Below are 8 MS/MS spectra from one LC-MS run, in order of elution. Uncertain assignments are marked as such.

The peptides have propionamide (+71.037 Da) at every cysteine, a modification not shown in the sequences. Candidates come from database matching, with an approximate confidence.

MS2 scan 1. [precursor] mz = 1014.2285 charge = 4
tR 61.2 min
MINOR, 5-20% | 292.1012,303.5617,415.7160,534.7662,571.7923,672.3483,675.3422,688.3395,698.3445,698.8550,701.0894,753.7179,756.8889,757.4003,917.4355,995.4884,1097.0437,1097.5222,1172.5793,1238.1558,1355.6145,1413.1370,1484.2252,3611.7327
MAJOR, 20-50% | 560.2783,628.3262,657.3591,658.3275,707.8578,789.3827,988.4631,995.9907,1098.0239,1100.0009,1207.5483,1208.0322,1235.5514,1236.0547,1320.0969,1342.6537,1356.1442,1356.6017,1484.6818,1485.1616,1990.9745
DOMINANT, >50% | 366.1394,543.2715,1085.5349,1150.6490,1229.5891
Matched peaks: {"y5": 560.2783, "y6": 688.3395, "y7": 789.3827, "y8": 917.4355, "y9": 988.4631, "y10": 1085.5349, "y10^2": 543.2715, "y11": 1172.5793, "y12": 1229.5891, "y13": 1342.6537, "b7^2": 415.7160, "b12^2": 672.3483, "b13^2": 707.8578, "b14^2": 757.4003, "b19^2": 1100.0009, "b21^2": 1207.5483, "b22^2": 1236.0547, "b24^2": 1320.0969, "b25^2": 1355.6145, "y10-NH3^2": 534.7662, "y14-H2O^2": 698.3445, "b13-H2O^2": 698.8550}
Putative peptide: HNRPEPVSPQ(+0.98)LSAVM(+15.99)EDMYTNGPAALGSPAQTQGQEAR as its M+2 isotope
Match confidence: low, 60%
Alternative assignments: HN(+0.98)RPEPVSPQLSAVM(+15.99)EDMYTNGPAALGSPAQTQGQEAR as its M+2 isotope, very low, 25%; HNRPEPVSPQLSAVM(+15.99)EDMYTN(+0.98)GPAALGSPAQTQGQEAR as its M+2 isotope, very low, 5%
Protein's organism: Bos taurus

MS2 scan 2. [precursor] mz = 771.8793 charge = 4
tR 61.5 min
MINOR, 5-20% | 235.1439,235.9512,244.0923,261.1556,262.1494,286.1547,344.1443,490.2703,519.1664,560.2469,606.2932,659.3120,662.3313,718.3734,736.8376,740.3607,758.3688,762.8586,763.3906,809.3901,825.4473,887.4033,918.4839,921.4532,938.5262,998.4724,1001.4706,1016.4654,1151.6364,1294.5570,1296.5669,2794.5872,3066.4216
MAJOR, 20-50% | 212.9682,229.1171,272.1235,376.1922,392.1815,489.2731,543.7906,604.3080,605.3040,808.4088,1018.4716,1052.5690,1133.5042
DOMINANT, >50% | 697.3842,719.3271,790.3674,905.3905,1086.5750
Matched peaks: {"y6": 662.3313, "y10": 1133.5042, "y13^2": 758.3688, "y18^2": 1001.4706, "b2": 229.1171, "b3": 392.1815, "b5": 605.3040, "y9-H2O": 1016.4654, "b23-NH3^2": 1296.5669}
Putative peptide: DLYVNPNHQTSLGQERPVDQEMGDLAR as its M+2 isotope
Match confidence: medium, 75%

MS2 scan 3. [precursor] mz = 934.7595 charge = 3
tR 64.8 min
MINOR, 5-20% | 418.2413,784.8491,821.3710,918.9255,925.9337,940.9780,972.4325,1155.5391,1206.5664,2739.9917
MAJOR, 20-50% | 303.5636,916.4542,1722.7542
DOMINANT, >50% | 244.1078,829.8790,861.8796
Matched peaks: {"y3": 418.2413, "y8": 821.3710, "y15^2": 784.8491, "y17": 1722.7542, "y17^2": 861.8796, "y24^2": 1155.5391, "b2": 244.1078, "y17-CH4SO^2": 829.8790}
Putative peptide: GWFTSGSATALPGPSLSTM(+15.99)DSGSGDKDR as its M+1 isotope
Match confidence: low, 55%

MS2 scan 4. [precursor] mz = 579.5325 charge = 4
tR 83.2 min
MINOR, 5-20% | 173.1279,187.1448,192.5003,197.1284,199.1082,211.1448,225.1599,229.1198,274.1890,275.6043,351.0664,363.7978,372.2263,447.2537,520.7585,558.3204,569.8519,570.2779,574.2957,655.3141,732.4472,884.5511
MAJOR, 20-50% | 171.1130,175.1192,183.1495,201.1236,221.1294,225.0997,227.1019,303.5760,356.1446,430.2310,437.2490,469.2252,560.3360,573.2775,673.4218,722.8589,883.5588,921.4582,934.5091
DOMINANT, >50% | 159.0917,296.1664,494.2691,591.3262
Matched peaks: {"y1": 175.1192, "y2": 274.1890, "y3": 437.2490, "y4": 494.2691, "y5": 591.3262, "y5^2": 296.1664, "y8": 921.4582, "y10^2": 573.2775, "y12^2": 722.8589, "b2": 211.1448, "b4": 469.2252, "b5": 655.3141, "y5-NH3": 574.2957, "y9-H2O^2": 520.7585, "a2": 183.1495, "internal LS-CO": 173.1279, "internal PE-CO": 199.1082, "internal LS": 201.1236, "internal SH": 225.0997, "internal PE": 227.1019, "internal PEE": 356.1446, "immonium W": 159.0917}
Putative peptide: LPEEWSQWLSHSGWPGYVR as its M+1 isotope
Match confidence: high, 99%
Chemical formula: C109H148N28O29 | Monoisotopic mass: 2313.0967 Da | Matched intensity: 65% | Bonds covered: 11 of 18 | Protein's organism: Bos taurus

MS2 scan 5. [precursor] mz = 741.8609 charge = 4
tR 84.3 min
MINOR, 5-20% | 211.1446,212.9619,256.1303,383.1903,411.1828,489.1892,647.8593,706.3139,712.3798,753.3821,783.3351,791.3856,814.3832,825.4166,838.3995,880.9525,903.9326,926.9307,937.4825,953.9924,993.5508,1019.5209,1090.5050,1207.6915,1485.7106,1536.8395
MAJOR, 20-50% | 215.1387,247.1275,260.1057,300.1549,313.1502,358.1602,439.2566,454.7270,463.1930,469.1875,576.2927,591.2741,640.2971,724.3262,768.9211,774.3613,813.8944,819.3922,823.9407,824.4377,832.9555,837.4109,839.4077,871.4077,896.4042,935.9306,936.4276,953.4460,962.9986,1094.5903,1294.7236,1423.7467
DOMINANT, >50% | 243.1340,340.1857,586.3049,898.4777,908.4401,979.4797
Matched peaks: {"y6": 640.2971, "y7": 753.3821, "y14^2": 813.8944, "y15^2": 871.4077, "y16^2": 935.9306, "b7": 724.3262, "b8": 837.4109, "b9": 908.4401, "b9^2": 454.7270, "b10": 979.4797, "y9-NH3": 936.4276, "y15-CH4SO^2": 839.4077, "y16-CH4SO^2": 903.9326, "y16-H2O^2": 926.9307, "b7-H2O": 706.3139, "b8-H2O": 819.3922, "internal IED": 358.1602}
Putative peptide: AADHLESLAAIEDFFLEHEALSTSM(+15.99)AK as its M+2 isotope
Match confidence: fairly high, 90%
Chemical formula: C130H200N32O45S | Monoisotopic mass: 2961.4066 Da | Matched intensity: 31% | Bonds covered: 9 of 26 | Protein's organism: Bos taurus

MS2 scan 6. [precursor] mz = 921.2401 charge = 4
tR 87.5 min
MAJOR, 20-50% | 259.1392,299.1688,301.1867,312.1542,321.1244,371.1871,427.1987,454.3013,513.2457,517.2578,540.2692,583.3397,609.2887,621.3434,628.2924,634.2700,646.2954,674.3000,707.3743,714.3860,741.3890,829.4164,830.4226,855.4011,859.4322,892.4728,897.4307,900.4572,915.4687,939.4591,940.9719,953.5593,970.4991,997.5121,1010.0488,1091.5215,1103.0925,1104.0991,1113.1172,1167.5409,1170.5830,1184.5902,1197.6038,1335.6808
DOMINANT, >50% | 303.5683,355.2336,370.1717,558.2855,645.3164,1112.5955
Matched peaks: {"y6": 558.2855, "y7": 645.3164, "b3": 355.2336, "b4": 454.3013, "b5": 583.3397, "b6": 714.3860, "b7": 900.4572, "b8": 997.5121, "y3-H2O": 299.1688, "y6-H2O": 540.2692, "y7-NH3": 628.2924, "y12-H2O": 1197.6038, "internal PSGQ": 370.1717}
Putative peptide: LLQVEMWPLLSAEQN(+0.98)HLLHLVLQETVSPSGQGI as its M+1 isotope
Match confidence: low, 45%
Alternative assignments: LLQVEMWPLLSAEQNHLLHLVLQETVSPSGQGI as its M+2 isotope, very low, 20%; LLQVEMWPLLSAEQ(+0.98)NHLLHLVLQETVSPSGQGI as its M+1 isotope, very low, 10%; LLQVEMWPLLSAEQNHLLHLVLQ(+0.98)ETVSPSGQGI as its M+1 isotope, very low, 10%
Either deamidation, or the instrument picked a heavier isotope.

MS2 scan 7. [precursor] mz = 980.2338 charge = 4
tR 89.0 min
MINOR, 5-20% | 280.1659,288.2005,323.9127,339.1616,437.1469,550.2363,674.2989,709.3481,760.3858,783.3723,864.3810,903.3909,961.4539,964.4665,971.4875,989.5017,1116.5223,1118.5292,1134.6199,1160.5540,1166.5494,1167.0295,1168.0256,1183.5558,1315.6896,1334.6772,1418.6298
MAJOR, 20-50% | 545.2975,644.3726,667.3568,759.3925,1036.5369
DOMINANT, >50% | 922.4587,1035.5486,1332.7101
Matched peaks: {"y2": 288.2005, "y4": 545.2975, "y5": 644.3726, "y6": 759.3925, "y7": 922.4587, "y8": 1035.5486, "y9": 1134.6199, "y11": 1332.7101, "b10": 1160.5540, "b13": 1418.6298, "b14^2": 783.3723, "b17^2": 961.4539, "y11-NH3": 1315.6896, "y17-NH3^2": 989.5017, "b16-NH3^2": 903.3909, "b21-NH3^2": 1168.0256}
Putative peptide: DLMDDLKSELSGNFEQVILGM(+15.99)MTPTVLYDVQELR as its M+2 isotope
Match confidence: low, 45%
Alternative assignments: DLMDDLKSELSGNFEQVILGMM(+15.99)TPTVLYDVQELR as its M+2 isotope, low, 40%
The peaks do not settle the modification site.
Protein's organism: Bos taurus

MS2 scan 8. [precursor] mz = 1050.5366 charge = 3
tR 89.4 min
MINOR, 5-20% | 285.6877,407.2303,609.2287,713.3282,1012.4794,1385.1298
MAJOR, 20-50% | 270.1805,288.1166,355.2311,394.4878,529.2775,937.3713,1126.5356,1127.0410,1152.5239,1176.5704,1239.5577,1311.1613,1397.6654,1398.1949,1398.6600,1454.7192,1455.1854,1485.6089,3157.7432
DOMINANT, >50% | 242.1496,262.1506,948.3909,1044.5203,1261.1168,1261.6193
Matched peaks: {"y2": 262.1506, "y8": 948.3909, "y10": 1239.5577, "y12": 1485.6089, "y19^2": 1126.5356, "y22^2": 1261.1168, "y24^2": 1397.6654, "b2": 242.1496, "b3": 355.2311, "b4": 529.2775, "precursor-NH3^3": 1044.5203, "internal VGL": 270.1805, "y19^2 M+1": 1127.0410, "y22^2 M+1": 1261.6193}
Putative peptide: QILCVGLVVLDIINVMDKYPEEDTDSR as its M+1 isotope
Match confidence: low, 60%
Alternative assignments: QILCVGLVVLDIIN(+0.98)VMDKYPEEDTDSR, very low, 30%
Either deamidation, or the instrument picked a heavier isotope.
Protein's organism: Bos taurus

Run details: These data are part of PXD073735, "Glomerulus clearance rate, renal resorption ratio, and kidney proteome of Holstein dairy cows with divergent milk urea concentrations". Sample source (organism): Bos taurus. The sample: strain: German Holstein; material: kidney cortex and medulla; medium: total mixed ration, 15% crude protein. The proteins were cleaved with trypsin. Which instrument? Q Exactive HF.